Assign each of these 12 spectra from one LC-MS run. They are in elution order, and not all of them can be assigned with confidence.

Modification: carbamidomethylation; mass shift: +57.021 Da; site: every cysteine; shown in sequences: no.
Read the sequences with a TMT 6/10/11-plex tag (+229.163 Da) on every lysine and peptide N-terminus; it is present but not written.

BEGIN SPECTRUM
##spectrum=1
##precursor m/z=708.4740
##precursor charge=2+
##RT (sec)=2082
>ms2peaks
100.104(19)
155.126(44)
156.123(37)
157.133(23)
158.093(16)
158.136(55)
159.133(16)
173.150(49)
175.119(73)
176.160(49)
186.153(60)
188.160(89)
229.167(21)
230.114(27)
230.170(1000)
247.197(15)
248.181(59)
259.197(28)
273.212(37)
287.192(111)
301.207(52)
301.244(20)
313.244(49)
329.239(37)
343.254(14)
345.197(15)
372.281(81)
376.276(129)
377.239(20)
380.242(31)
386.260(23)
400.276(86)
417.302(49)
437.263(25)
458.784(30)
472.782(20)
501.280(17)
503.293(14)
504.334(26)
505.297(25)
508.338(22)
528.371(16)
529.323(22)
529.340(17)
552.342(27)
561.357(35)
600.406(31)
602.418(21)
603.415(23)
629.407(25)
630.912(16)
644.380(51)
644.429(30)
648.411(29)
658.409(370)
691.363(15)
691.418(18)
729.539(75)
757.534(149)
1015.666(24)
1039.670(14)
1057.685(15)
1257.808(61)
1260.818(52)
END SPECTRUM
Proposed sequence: GLKPGQK isolated at M+1, 99%
Theoretical neutral mass: 1413.9276 Da
Neutral mass: 1414.933 Da (M+1 peak)
Ion assignments:
376.276	y1+
504.334	y2+
561.357	y3+
658.409	y4+
1015.666	y5+
508.338	y5++
287.192	b1+
400.276	b2+
757.534	b3+
1039.670	b6+
259.197	a1+
372.281	a2+
729.539	a3+
230.170	intact tag

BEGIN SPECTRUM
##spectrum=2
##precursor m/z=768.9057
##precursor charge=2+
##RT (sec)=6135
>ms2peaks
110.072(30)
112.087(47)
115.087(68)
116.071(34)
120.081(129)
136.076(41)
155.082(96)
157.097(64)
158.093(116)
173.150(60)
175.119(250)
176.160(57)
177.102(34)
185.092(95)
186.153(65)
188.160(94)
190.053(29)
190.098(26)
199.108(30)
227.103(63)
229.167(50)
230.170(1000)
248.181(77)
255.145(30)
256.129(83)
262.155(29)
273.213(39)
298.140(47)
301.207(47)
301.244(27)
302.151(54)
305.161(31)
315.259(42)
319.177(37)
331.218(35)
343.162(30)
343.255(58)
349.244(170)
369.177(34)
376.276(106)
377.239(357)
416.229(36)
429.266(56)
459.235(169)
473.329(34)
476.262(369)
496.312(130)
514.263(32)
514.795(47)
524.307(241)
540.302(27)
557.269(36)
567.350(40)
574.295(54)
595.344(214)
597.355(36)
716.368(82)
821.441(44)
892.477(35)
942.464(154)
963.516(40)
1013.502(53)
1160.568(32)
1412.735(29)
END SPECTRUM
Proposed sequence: FFAPEAAP(+15.99)AASGR, 70%
Neutral mass: 1535.797 Da
Ion assignments:
175.119	y1+
574.295	y6+
716.368	y8+
942.464	y10+
1013.502	y11+
1160.568	y12+
377.239	b1+
524.307	b2+
595.344	b3+
821.441	b5+
892.477	b6+
963.516	b7+
158.093	y1-NH3+
557.269	y6-NH3+
349.244	a1+
496.312	a2+
567.350	a3+
256.129	int(AAP(+15.99))
298.140	int(APE)
343.162	int(P(+15.99)AAS)
369.177	int(APEA)
112.087	imm. R-NH3
120.081	imm. F
230.170	intact tag

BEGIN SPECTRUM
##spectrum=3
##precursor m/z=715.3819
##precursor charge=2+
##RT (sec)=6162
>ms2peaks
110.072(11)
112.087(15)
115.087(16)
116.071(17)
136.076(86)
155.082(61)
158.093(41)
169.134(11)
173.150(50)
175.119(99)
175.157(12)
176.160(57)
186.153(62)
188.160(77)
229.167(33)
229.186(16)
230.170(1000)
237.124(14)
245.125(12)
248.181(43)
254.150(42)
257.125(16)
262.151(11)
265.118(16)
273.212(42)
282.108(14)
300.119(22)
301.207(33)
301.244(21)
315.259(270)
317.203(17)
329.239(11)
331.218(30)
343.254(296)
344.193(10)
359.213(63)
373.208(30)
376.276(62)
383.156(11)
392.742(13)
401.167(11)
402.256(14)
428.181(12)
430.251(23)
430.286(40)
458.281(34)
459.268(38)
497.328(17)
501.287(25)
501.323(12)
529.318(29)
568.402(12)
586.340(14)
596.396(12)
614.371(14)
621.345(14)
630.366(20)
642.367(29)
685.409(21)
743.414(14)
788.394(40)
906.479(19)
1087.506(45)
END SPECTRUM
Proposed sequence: LPSDTYYVSR, 98%
Theoretical neutral mass: 1428.7452 Da
Precursor mass error: +2.8 ppm
Neutral mass: 1428.749 Da
Ion assignments:
175.119	y1+
262.151	y2+
788.394	y6+
1087.506	y9+
343.254	b1+
642.367	b4+
743.414	b5+
906.479	b6+
158.093	y1-NH3+
245.125	y2-NH3+
344.193	y3-NH3+
315.259	a1+
614.371	a4+
282.108	int(PSD-H2O)
300.119	int(PSD)
401.167	int(PSDT)
428.181	int(TYY)
112.087	imm. R-NH3
136.076	imm. Y
230.170	intact tag

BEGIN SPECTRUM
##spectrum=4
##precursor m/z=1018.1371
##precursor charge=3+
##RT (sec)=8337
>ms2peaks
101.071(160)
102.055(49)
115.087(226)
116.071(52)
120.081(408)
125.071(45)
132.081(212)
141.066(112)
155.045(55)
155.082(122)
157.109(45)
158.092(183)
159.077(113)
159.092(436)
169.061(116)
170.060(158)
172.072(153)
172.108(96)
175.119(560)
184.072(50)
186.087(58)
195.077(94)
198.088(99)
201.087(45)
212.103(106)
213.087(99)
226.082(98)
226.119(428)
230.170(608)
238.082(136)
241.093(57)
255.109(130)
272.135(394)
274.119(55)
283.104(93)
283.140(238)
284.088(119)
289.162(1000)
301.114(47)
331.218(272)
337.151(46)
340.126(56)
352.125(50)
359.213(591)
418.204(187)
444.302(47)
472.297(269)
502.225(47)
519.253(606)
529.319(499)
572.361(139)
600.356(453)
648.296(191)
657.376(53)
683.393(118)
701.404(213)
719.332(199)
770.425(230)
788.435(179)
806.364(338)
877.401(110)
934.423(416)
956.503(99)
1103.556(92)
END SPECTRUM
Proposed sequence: ELGATSWEGDQGNGGFGPQGASAETENR isolated at M+1, 98%
Theoretical neutral mass: 3050.3805 Da
From protein: ATP-dependent metalloprotease FtsH (EMIHUDRAFT_416950, R1BCR3)
Position in protein: 571-598
Species: Emiliania huxleyi
Neutral mass: 3051.389 Da (M+1 peak)
Ion assignments:
175.119	y1+
289.162	y2+
418.204	y3+
519.253	y4+
648.296	y5+
719.332	y6+
806.364	y7+
877.401	y8+
934.423	y9+
359.213	b1+
472.297	b2+
529.319	b3+
600.356	b4+
701.404	b5+
788.435	b6+
1103.556	b8+
157.109	y1-H2O+
158.092	y1-NH3+
272.135	y2-NH3+
502.225	y4-NH3+
683.393	b5-H2O+
770.425	b6-H2O+
956.503	b7-H2O+
331.218	a1+
444.302	a2+
572.361	a4+
141.066	int(AS-H2O)
155.082	int(GP)
159.077	int(AS)
172.072	int(GN)
186.087	int(QG)
201.087	int(AE)
226.119	int(PQ)
274.119	int(SW)
283.140	int(GPQ)
301.114	int(GDQ)
101.071	imm. Q
102.055	imm. E
120.081	imm. F
159.092	imm. W
230.170	intact tag

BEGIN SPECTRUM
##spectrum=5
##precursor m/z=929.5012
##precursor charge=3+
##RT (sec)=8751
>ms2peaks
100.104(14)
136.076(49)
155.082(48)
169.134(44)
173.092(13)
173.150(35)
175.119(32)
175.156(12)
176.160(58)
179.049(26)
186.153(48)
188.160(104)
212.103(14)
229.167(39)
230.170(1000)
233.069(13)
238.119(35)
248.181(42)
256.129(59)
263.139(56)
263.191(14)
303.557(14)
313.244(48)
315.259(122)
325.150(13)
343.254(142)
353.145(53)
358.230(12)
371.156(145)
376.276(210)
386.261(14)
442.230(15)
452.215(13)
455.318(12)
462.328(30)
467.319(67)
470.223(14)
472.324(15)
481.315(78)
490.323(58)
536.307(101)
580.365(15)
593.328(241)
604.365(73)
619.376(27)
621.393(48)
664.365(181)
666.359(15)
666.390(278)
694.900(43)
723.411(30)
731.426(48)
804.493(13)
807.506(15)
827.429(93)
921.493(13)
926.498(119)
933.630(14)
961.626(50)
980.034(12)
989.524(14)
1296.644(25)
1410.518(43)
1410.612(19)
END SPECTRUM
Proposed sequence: LFNKPTGDGTPGTDVYAGCK isolated at M+1, 99%
Theoretical neutral mass: 2784.4725 Da
Neutral mass: 2785.482 Da (M+1 peak)
Ion assignments:
376.276	y1+
536.307	y2+
593.328	y3+
664.365	y4+
827.429	y5+
926.498	y6+
1296.644	y10+
343.254	b1+
490.323	b2+
604.365	b3+
961.626	b4+
481.315	b4++
580.365	b6++
666.390	b8++
694.900	b9++
980.034	b15++
921.493	b14-H2O++
315.259	a1+
462.328	a2+
933.630	a4+
155.082	int(PG)
238.119	int(PTG-H2O)
256.129	int(PTG)
263.139	int(VY)
371.156	int(PTGD)
455.318	int(KP)
470.223	int(PGTDV)
619.376	int(FNK)
136.076	imm. Y
230.170	intact tag

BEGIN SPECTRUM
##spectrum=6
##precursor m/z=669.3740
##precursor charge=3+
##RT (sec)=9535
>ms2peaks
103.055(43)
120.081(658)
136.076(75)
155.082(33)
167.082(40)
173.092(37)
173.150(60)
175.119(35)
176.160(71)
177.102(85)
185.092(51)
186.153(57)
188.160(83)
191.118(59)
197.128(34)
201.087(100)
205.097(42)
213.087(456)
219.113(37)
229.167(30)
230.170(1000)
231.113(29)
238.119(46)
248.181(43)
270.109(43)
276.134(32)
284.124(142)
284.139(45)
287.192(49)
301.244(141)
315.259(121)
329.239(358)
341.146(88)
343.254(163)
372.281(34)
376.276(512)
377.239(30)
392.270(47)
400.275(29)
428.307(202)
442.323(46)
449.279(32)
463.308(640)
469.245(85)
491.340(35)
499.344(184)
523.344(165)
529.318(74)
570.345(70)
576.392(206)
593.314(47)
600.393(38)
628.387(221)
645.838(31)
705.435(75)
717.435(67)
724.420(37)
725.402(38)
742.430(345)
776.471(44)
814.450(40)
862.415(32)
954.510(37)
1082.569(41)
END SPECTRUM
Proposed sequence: VVAENPDAGFAEISK isolated at M+1, 99%
Theoretical neutral mass: 2004.0934 Da
From protein: HMG box domain-containing protein (EHUX00137_LOCUS27132, A0A7S3WLN6)
Position in protein: 207-221
Species: Emiliania huxleyi
Neutral mass: 2005.100 Da (M+1 peak)
Ion assignments:
376.276	y1+
463.308	y2+
576.392	y3+
705.435	y4+
776.471	y5+
329.239	b1+
428.307	b2+
499.344	b3+
628.387	b4+
742.430	b5+
954.510	b7+
1082.569	b9+
724.420	b5-H2O+
725.402	b5-NH3+
301.244	a1+
600.393	a4+
173.092	int(AE-CO)
177.102	int(GF-CO)
185.092	int(PD-CO)
191.118	int(FA-CO)
201.087	int(AE)
205.097	int(GF)
213.087	int(PD)
219.113	int(FA)
276.134	int(AGF)
284.124	int(PDA)
341.146	int(ENP)
120.081	imm. F
230.170	intact tag

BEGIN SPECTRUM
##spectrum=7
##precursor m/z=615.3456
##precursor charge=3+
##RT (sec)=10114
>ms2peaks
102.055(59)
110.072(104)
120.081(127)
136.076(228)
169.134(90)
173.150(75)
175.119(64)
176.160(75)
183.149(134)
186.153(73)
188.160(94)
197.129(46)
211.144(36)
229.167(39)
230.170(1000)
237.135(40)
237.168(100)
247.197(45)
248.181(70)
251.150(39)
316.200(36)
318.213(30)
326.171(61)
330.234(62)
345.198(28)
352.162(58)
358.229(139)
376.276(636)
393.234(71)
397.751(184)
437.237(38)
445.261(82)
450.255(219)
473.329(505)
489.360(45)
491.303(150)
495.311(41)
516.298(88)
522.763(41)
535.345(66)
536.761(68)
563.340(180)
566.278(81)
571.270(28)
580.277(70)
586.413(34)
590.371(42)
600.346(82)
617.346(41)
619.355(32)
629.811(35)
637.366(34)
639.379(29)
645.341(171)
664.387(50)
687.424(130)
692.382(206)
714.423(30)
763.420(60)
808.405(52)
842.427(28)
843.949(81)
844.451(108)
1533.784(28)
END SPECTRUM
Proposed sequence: QSAEYIESVLPK, carrying a sodium ion in place of a proton (+21.982 Da) at an undetermined site, 90%
From protein: Transketolase (EMIHUDRAFT_437959, R1DMT8)
Position in protein: 628-639
Species: Emiliania huxleyi
Neutral mass: 1843.015 Da
Ion assignments:
376.276	y1+
473.329	y2+
237.168	y2++
586.413	y3+
600.346	y8++
358.229	b1+
445.261	b2+
516.298	b3+
645.341	b4+
808.405	b5+
330.234	a1+
617.346	a4+
102.055	imm. E
136.076	imm. Y
230.170	intact tag

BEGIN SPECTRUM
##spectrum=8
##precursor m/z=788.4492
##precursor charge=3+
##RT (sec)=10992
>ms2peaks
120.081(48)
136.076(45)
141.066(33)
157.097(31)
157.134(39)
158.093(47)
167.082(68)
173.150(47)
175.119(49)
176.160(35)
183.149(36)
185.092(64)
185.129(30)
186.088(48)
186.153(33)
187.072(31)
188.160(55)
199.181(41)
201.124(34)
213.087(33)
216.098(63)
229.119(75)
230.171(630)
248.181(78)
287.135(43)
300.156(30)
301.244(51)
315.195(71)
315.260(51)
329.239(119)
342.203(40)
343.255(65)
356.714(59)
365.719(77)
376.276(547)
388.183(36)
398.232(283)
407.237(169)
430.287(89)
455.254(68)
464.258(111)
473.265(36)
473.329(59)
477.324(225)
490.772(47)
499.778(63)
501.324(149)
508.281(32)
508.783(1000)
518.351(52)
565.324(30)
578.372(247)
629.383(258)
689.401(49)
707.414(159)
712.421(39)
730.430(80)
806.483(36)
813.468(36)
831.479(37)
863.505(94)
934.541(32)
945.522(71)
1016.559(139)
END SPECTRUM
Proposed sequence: VTAQTTNALLDAAGVETTK isolated at M+1, 99%
Theoretical neutral mass: 2361.3157 Da
Neutral mass: 2362.326 Da (M+1 peak)
Ion assignments:
376.276	y1+
477.324	y2+
578.372	y3+
707.414	y4+
806.483	y5+
863.505	y6+
934.541	y7+
329.239	b1+
430.287	b2+
501.324	b3+
629.383	b4+
730.430	b5+
831.479	b6+
945.522	b7+
1016.559	b8+
689.401	y4-H2O+
712.421	b5-H2O+
813.468	b6-H2O+
301.244	a1+
473.329	a3+
287.135	int(TNA)
300.156	int(LDA)
342.203	int(LLD)
388.183	int(TTNA)
230.171	intact tag

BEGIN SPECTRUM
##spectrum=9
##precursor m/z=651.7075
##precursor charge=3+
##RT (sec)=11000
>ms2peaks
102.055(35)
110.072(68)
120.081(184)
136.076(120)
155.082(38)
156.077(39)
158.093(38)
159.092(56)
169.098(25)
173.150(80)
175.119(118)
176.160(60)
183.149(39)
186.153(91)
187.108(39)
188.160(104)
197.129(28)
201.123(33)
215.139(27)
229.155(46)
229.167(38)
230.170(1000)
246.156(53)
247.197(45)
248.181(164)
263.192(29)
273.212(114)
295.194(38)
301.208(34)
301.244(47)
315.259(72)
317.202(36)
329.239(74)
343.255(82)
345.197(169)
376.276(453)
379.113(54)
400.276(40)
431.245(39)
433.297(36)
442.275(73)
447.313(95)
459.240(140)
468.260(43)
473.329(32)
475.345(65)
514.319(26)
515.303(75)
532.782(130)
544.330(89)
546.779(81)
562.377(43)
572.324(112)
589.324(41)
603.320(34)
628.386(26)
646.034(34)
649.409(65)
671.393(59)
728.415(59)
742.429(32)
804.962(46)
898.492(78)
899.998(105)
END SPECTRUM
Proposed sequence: DNIVAAQELVSSVK, carrying a sodium ion in place of a proton (+21.982 Da) at an undetermined site, 90%
From protein: Mg-protoporphyrin IX chelatase (chlI, Q4G388)
Position in protein: 255-268
Species: Emiliania huxleyi
Neutral mass: 1952.101 Da
Ion assignments:
376.276	y1+
475.345	y2+
562.377	y3+
649.409	y4+
804.962	y13++
345.197	b1+
459.240	b2+
572.324	b3+
671.393	b4+
742.429	b5+
317.202	a1+
431.245	a2+
544.330	a3+
646.034	p-NH3+++
230.170	intact tag

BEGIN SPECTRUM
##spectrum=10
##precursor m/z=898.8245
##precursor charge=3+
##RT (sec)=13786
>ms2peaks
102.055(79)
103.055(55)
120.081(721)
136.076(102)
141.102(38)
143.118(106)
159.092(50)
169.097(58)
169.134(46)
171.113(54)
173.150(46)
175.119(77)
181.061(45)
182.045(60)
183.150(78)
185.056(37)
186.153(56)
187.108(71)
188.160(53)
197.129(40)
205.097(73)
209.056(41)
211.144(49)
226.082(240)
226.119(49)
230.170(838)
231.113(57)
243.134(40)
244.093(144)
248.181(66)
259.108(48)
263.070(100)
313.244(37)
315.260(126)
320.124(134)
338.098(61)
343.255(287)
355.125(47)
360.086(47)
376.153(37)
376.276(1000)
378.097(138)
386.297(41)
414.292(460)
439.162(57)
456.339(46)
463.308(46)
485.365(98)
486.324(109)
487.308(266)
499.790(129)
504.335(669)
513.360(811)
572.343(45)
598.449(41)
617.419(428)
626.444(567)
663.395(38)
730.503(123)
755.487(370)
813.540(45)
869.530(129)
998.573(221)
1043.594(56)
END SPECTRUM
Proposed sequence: IAVIENEFGDVGIDDM(+15.99)LLQK isolated at M+1, 99%
Theoretical neutral mass: 2692.4399 Da
From protein: CobW C-terminal domain-containing protein (EMIHUDRAFT_465373, R1BIX8)
Position in protein: 41-60
Species: Emiliania huxleyi
Neutral mass: 2693.452 Da (M+1 peak)
Ion assignments:
376.276	y1+
504.335	y2+
617.419	y3+
730.503	y4+
343.255	b1+
414.292	b2+
513.360	b3+
626.444	b4+
755.487	b5+
869.530	b6+
998.573	b7+
486.324	y2-H2O+
487.308	y2-NH3+
813.540	y5-CH4SO+
1043.594	y7-CH4SO+
315.260	a1+
386.297	a2+
485.365	a3+
598.449	a4+
143.118	int(AV-CO)
171.113	int(AV)
205.097	int(FG)
226.082	int(EN-H2O)
243.134	int(IE)
244.093	int(EN)
263.070	int(DM(+15.99))
320.124	int(FGD)
376.153	int(DM(+15.99)L)
378.097	int(DDM(+15.99))
102.055	imm. E
120.081	imm. F
230.170	intact tag

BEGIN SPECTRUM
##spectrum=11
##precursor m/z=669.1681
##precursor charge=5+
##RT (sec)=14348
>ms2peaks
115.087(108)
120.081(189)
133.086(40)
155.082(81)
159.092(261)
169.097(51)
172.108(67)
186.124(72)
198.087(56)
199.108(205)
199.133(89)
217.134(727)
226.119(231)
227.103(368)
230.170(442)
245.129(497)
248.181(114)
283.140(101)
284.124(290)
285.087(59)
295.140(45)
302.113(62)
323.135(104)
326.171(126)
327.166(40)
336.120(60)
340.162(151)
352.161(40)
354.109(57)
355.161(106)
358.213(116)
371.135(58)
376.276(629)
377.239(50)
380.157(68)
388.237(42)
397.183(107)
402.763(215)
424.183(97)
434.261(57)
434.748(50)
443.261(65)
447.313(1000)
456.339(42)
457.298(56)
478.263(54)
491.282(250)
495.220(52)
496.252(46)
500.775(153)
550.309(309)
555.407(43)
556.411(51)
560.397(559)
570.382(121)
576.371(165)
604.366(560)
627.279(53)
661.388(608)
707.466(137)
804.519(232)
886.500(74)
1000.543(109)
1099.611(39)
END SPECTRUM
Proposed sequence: FGGIGPQNVVPEGASAPEVWDSIPFLAK isolated at M+1, 90%
Theoretical neutral mass: 3339.7909 Da
Neutral mass: 3340.804 Da (M+1 peak)
Ion assignments:
376.276	y1+
447.313	y2+
560.397	y3+
707.466	y4+
804.519	y5+
402.763	y5++
377.239	b1+
434.261	b2+
491.282	b3+
604.366	b4+
661.388	b5+
886.500	b7+
1000.543	b8+
1099.611	b9+
576.371	a4+
155.082	int(GP)
169.097	int(AP)
199.108	int(PE-CO)
217.134	int(PF-CO)
226.119	int(PQ)
227.103	int(PE)
245.129	int(PF)
283.140	int(GPQ)
284.124	int(PEG)
302.113	int(WD)
326.171	int(VPE)
327.166	int(ASAP)
340.162	int(PQN)
355.161	int(PEGA)
358.213	int(IPF)
397.183	int(GPQN)
627.279	int(PEVWD)
120.081	imm. F
159.092	imm. W
230.170	intact tag

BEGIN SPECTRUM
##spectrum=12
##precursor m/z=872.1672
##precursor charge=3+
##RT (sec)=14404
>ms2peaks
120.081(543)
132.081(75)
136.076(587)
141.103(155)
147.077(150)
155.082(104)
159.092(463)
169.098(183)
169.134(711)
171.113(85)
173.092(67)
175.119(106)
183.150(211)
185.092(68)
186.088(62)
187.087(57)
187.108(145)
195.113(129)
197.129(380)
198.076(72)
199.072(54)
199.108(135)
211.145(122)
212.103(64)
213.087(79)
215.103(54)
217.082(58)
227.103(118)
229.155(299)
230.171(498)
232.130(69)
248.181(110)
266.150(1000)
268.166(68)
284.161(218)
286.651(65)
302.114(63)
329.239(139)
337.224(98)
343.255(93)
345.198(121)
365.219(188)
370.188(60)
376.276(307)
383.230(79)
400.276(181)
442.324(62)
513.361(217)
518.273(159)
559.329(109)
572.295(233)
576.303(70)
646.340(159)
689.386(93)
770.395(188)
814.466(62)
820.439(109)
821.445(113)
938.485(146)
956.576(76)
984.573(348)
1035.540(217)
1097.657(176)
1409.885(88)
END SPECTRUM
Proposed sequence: VALWDGLLPVSVVPPAPTPGGWR isolated at M+1, 99%
Theoretical neutral mass: 2612.4682 Da
Neutral mass: 2613.480 Da (M+1 peak)
Ion assignments:
175.119	y1+
572.295	y5+
286.651	y5++
770.395	y7+
938.485	y9+
1035.540	y10+
518.273	y10++
329.239	b1+
400.276	b2+
513.361	b3+
814.466	b5+
984.573	b7+
1097.657	b8+
956.576	a7+
212.103	int(PGG)
266.150	int(PPA)
284.161	int(PVS)
365.219	int(VPPA)
383.230	int(PVSV)
159.092	imm. W
230.171	intact tag

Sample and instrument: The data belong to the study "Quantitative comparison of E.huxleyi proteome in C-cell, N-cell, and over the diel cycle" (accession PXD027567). Sample origin: Emiliania huxleyi. Enzyme: trypsin. Peptides were fragmented with HCD and the spectra were recorded on Q Exactive HF.